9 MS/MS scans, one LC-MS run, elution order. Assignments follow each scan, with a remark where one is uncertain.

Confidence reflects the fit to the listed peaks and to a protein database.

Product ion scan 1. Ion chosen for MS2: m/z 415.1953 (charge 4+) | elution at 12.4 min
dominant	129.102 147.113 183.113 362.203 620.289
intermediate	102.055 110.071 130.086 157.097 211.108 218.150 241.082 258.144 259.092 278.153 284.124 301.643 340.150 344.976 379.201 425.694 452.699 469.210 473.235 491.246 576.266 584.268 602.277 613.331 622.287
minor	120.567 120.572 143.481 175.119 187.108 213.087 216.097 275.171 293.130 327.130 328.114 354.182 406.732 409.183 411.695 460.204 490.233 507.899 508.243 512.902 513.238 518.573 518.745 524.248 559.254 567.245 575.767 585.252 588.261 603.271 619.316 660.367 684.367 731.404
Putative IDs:
1) (+57.02)-SPNKSNHDVNETMK (long shot, 35%)
2) SPNKSNH(+57.02)DVNETMK (long shot, 15%)
3) SPNK(+57.02)SNHDVNETMK (long shot, 15%)
Annotated peaks, assuming the first: immonium E at 102.055 | immonium H at 110.071 | y1-H2O+ at 129.102 | y1-NH3+ at 130.086 | y1+ at 147.113 | y2+ at 278.153 | y3+ at 379.201 | b7++ at 411.695 | b8-H2O++ at 460.204 | b8++ at 469.210 | y4-H2O+ at 490.233 | y4+ at 508.243 | b9++ at 518.745 | b10++ at 575.767 | b10++ iso1 at 576.266 | y5+ at 622.287

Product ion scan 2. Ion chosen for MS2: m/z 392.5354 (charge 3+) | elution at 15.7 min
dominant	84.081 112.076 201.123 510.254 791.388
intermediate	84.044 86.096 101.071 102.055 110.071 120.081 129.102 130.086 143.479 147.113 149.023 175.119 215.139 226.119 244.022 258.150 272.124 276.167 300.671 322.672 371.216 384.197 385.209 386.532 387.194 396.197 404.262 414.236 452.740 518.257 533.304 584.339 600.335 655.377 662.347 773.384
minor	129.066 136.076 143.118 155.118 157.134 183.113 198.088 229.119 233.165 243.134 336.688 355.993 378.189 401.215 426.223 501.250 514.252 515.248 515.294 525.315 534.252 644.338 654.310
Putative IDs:
1) K(+27.99)DLEEETRK (very likely, 85%)
Monoisotopic mass: 1174.5830 Da
Share of listed intensity explained: 48%
Cleavages seen: 7 of 8
Taxon: Caenorhabditis elegans
Order not fixed by the main ion series: T7-R8
Annotated peaks: immonium E-H2O at 84.044 | immonium K-NH3 at 84.081 | immonium L/I at 86.096 | immonium E at 102.055 | a1+ at 129.102 | y1-NH3+ at 130.086 | y1+ at 147.113 | y4-H2O++ at 258.150 | b2+ at 272.124 | y5-H2O++ at 322.672 | b3+ at 385.209 | precursor-H2O+++ at 386.532 | y6-H2O++ at 387.194 | y6++ at 396.197 | y3+ at 404.262 | y7++ at 452.740 | y8-H2O++ at 501.250 | y8++ at 510.254 | b4+ at 514.252 | b8++ at 515.248 | y4-H2O+ at 515.294 | y4+ at 533.304 | y5-H2O+ at 644.338 | y5+ at 662.347 | y6-H2O+ at 773.384 | y6+ at 791.388

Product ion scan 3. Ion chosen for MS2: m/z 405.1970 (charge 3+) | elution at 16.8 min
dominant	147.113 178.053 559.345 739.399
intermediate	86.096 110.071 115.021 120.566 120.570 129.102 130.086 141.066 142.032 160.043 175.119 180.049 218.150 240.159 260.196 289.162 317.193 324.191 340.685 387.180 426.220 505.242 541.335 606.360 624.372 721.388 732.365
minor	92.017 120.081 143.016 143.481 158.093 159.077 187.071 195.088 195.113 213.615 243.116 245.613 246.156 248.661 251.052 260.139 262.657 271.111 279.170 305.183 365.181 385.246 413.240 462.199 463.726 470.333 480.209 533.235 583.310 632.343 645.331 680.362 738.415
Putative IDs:
1) TWGHSDNVAAR (very likely, 85%)
Monoisotopic mass: 1212.5636 Da
Share of listed intensity explained: 12%
Cleavages seen: 6 of 10
Taxon: Caenorhabditis elegans
Specificity: one end was not made by the enzyme
Order not fixed by the main ion series: T1-W2, G3-H4, D6-V8
Annotated peaks: immonium H at 110.071 | y1-NH3+ at 158.093 | y1+ at 175.119 | y2+ at 246.156 | a2+ at 260.139 | y3+ at 317.193 | y9++ at 463.726 | y6+ at 645.331 | y7+ at 732.365

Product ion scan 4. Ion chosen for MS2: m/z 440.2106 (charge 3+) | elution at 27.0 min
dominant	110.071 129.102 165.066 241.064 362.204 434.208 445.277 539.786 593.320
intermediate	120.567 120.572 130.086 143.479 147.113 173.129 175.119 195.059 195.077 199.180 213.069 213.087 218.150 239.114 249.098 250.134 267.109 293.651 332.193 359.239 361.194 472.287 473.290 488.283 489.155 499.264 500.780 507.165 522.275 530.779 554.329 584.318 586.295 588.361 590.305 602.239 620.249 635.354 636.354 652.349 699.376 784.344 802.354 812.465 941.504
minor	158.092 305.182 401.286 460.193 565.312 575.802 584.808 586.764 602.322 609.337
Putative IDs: unknown

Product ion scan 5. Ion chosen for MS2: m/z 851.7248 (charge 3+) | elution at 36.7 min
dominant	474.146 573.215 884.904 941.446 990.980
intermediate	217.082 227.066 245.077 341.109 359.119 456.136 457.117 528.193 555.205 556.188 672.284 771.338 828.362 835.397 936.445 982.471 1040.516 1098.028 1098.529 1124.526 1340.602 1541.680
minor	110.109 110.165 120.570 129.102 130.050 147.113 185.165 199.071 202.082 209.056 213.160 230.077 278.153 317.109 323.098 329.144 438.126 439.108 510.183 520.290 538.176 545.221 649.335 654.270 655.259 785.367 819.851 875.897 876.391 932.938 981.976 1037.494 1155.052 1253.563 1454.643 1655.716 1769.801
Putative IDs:
1) (+42.01)-DSNDVVILNSNSESTTGEENKMK (toss-up, 40%)
Annotated peaks: y1-H2O+ at 129.102 | a1+ at 130.050 | y1+ at 147.113 | VI-CO internal at 185.165 | SN internal at 202.082 | VI internal at 213.160 | a2+ at 217.082 | b2-H2O+ at 227.066 | ND internal at 230.077 | b2+ at 245.077 | y2+ at 278.153 | SND internal at 317.109 | NDV internal at 329.144 | b3-H2O+ at 341.109 | b3+ at 359.119 | b4-H2O+ at 456.136 | b4-NH3+ at 457.117 | b4+ at 474.146 | y4+ at 520.290 | a5+ at 545.221 | b5-H2O+ at 555.205 | b5-NH3+ at 556.188 | b5+ at 573.215 | y5+ at 649.335 | b6-H2O+ at 654.270 | b6-NH3+ at 655.259 | b6+ at 672.284 | y14++ at 771.338 | b7+ at 785.367 | y15-NH3++ at 819.851 | y15++ at 828.362 | y7+ at 835.397 | y16-H2O++ at 875.897 | y16-NH3++ at 876.391 | y16++ at 884.904 | y17-NH3++ at 932.938 | y8+ at 936.445 | y17++ at 941.446 | y18-H2O++ at 981.976 | y18-NH3++ at 982.471 | y18++ at 990.980 | y9+ at 1037.494 | y19++ at 1040.516 | y20++ at 1098.028 | y20++ iso1 at 1098.529 | y10+ at 1124.526 | y21++ at 1155.052 | y11+ at 1253.563 | y12+ at 1340.602 | y13+ at 1454.643 | y14+ at 1541.680 | y15+ at 1655.716

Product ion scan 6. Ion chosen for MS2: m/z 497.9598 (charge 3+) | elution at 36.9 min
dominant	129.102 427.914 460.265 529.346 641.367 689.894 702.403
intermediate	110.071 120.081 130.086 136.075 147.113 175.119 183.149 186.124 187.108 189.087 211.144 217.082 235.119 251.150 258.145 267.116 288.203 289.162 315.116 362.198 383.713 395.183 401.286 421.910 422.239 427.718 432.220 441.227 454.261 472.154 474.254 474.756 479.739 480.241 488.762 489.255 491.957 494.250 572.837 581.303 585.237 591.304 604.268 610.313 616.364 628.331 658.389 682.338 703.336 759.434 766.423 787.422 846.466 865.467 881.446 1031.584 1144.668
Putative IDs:
1) LPHLK(+57.02)STEQLLR (very likely, 90%)
Monoisotopic mass: 1490.8569 Da
Share of listed intensity explained: 44%
Cleavages seen: 11 of 11
Taxon: Caenorhabditis elegans
Order not fixed by the main ion series: none
Annotated peaks: immonium H at 110.071 | y1+ at 175.119 | a2+ at 183.149 | b2+ at 211.144 | y2+ at 288.203 | y3+ at 401.286 | y10+++ at 427.914 | y11+++ at 460.265 | precursor-H2O+++ at 491.957 | y4+ at 529.346 | y9++ at 572.837 | y10++ at 641.367 | y5+ at 658.389 | y11++ at 689.894 | y6+ at 759.434 | y7+ at 846.466 | y8+ at 1031.584 | y9+ at 1144.668

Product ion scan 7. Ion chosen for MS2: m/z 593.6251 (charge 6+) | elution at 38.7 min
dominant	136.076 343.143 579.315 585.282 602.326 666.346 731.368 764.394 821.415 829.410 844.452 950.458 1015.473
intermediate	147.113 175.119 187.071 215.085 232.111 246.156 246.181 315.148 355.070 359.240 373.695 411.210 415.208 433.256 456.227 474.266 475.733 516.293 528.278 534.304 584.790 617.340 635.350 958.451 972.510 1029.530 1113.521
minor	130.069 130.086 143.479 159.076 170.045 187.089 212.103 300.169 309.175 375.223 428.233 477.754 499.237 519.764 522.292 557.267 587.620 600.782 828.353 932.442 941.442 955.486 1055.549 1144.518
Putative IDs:
1) IN(+0.98)TTC(+57.02)FISYIFETGKRYLTTEGEYSGFEVK via the M+2 peak (likely, 80%)
2) INTTC(+57.02)FISYIFETGKRYLTTEGEYSGFEVK via the M+3 peak (long shot, 10%)
Taxon: Caenorhabditis elegans
Annotated peaks, assuming the first: y1-NH3+ at 130.086 | immonium Y at 136.076 | y1+ at 147.113 | y2+ at 246.181 | y3+ at 375.223 | y7++ at 415.208 | RYL internal at 433.256 | y9-H2O++ at 499.237 | y4+ at 522.292 | RYLT internal at 534.304 | y5+ at 579.315 | y6+ at 666.346 | y7+ at 829.410 | y8+ at 958.451 | y9+ at 1015.473 | y10+ at 1144.518

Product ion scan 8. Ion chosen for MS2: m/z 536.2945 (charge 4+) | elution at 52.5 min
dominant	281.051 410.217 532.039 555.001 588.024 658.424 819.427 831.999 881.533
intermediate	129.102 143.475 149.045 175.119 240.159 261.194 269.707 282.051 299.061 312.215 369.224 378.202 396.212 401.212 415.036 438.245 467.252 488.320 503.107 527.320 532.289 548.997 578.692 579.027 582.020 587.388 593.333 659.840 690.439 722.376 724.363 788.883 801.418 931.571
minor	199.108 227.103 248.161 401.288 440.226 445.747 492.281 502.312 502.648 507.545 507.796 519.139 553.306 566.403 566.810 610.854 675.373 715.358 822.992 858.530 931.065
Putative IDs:
1) KKPLVEEDALEILKS(+79.97)PPR (very likely, 95%)
Monoisotopic mass: 2141.1497 Da
Share of listed intensity explained: 18%
Cleavages seen: 8 of 17
Taxon: Caenorhabditis elegans
Order not fixed by the main ion series: P3-V5, D8-A9, L10-E11, I12-S15
Annotated peaks: b2++ at 129.102 | y1+ at 175.119 | y3+ at 369.224 | y4-H3PO4+ at 438.245 | y11+++ at 440.226 | y7++ at 445.747 | precursor-NH3++++ at 532.039 | precursor-NH3++++ iso1 at 532.289 | b5+ at 566.403 | y9++ at 566.810 | y11-H3PO4++ at 610.854 | y11++ at 659.840 | y12-H3PO4++ at 675.373 | y12-H2O++ at 715.358 | y12++ at 724.363 | y13++ at 788.883

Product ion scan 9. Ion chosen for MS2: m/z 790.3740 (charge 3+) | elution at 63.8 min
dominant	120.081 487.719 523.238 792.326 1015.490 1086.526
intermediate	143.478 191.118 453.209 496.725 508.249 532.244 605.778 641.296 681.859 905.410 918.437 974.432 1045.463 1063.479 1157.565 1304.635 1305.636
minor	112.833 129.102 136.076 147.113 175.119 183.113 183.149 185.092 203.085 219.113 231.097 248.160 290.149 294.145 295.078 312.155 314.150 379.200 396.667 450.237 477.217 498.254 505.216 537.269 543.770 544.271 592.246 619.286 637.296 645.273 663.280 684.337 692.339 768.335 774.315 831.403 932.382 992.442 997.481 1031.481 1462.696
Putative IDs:
1) MMPLSAEFSAFAAPSFFSAMTK (likely, 75%)
Annotated peaks: immonium F at 120.081 | y1-H2O+ at 129.102 | y1+ at 147.113 | PS internal at 185.092 | AF-CO internal at 191.118 | AM internal at 203.085 | AF internal at 219.113 | y2+ at 248.160 | AFA internal at 290.149 | y3+ at 379.200 | y4+ at 450.237 | FSAF internal at 453.209 | PLSAE internal at 498.254 | y9++ at 508.249 | y5+ at 537.269 | y10++ at 543.770 | PSFFSA internal at 637.296 | y6+ at 684.337 | y7+ at 831.403 | y8+ at 918.437 | y9-H2O+ at 997.481 | y9+ at 1015.490 | y10+ at 1086.526 | y11+ at 1157.565 | y12+ at 1304.635 | y12+ iso1 at 1305.636 | y14+ at 1462.696

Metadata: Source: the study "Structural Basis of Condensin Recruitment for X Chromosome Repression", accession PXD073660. Biological source: Caenorhabditis elegans. The sample: treatment: BS3 cross-linking; dose: 0.5 mM BS3; extract: in-gel trypsin digest of cross-linked bands. Digestion: trypsin. Measured on Orbitrap Ascend.